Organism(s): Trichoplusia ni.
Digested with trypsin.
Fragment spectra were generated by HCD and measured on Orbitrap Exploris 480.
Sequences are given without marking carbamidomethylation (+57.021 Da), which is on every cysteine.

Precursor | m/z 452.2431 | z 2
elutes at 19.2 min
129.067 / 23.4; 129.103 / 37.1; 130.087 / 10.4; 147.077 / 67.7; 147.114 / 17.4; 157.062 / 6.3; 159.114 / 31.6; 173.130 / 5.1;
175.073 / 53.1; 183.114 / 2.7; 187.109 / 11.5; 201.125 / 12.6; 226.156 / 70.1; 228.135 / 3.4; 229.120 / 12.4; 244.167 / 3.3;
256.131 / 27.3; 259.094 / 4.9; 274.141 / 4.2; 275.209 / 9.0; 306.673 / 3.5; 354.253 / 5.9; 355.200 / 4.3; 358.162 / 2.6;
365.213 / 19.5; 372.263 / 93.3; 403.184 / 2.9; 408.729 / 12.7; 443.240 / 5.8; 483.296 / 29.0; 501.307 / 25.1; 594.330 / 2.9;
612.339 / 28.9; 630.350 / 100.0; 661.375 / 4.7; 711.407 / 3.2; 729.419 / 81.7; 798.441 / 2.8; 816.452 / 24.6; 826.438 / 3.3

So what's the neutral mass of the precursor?
902.472 Da = 2 × (m/z − 1.00728).

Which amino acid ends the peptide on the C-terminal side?
It is lysine (K).

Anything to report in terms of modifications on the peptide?
No modifications to list.

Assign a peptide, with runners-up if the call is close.
SSVEEPKK
Estimated confidence: 0.99

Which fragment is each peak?
* 129.10 = y1-18
* 130.09 = y1-17
* 147.08 = a2
* 147.11 = y1
* 157.06 = b2-18
* 159.11 = int. SV-28
* 175.07 = b2
* 187.11 = int. SV
* 201.13 = int. VE-28
* 226.16 = int. PK
* 229.12 = int. VE
* 256.13 = b3-18
* 259.09 = int. EE
* 274.14 = b3
* 275.21 = y2
* 306.67 = y5-18^2
* 354.25 = y3-18
* 355.20 = int. EPK
* 358.16 = int. VEE
* 365.21 = y6^2
* 372.26 = y3
* 403.18 = b4
* 408.73 = y7^2
* 443.24 = precursor-18^2
* 483.30 = y4-18
* 501.31 = y4
* 612.34 = y5-18
* 630.35 = y5
* 711.41 = y6-18
* 729.42 = y6
* 798.44 = y7-18
* 816.45 = y7

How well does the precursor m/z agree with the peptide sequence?
From the calculated m/z, 452.2427, an error of +0.8 ppm follows.

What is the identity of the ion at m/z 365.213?
The identity of the m/z 365.213 peak is y6^2: the last 6 residues (VEEPKK), charge 2+.

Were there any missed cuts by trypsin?
1 left uncut: after K7.

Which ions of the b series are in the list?
b2, b3 and b4.